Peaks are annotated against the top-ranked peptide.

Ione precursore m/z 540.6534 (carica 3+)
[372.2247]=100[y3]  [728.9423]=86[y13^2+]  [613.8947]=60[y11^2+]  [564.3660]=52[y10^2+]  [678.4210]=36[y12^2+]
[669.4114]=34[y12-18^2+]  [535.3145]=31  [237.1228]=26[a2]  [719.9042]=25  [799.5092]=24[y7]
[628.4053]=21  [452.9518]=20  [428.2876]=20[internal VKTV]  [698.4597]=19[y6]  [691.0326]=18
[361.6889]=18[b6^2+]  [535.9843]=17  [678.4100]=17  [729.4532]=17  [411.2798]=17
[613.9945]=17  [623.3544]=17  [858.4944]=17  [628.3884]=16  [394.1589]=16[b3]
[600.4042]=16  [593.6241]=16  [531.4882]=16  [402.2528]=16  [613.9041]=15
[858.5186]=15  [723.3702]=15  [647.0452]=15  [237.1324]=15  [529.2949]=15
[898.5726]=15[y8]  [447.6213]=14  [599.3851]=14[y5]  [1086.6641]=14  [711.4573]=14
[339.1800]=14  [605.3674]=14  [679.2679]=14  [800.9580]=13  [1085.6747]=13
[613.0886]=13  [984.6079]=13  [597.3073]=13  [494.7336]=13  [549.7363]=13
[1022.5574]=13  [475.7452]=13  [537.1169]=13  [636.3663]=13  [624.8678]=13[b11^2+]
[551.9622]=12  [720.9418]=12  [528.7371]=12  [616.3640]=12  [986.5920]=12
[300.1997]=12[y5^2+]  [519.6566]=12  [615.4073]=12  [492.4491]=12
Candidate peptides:
1) YTEVKTVTVKVPQK (confidence 99%)
Calculated mass: 1618.9294 Da
Mass error: +5.5 ppm
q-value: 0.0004
Taxon: Mus musculus

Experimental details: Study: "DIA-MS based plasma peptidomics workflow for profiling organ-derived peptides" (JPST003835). Sample from Mus musculus. The sample: material: liver; extract: endogenous peptide extract. Peptides analyzed as is, no protease digest. The instrument in this experiment was timsTOF HT.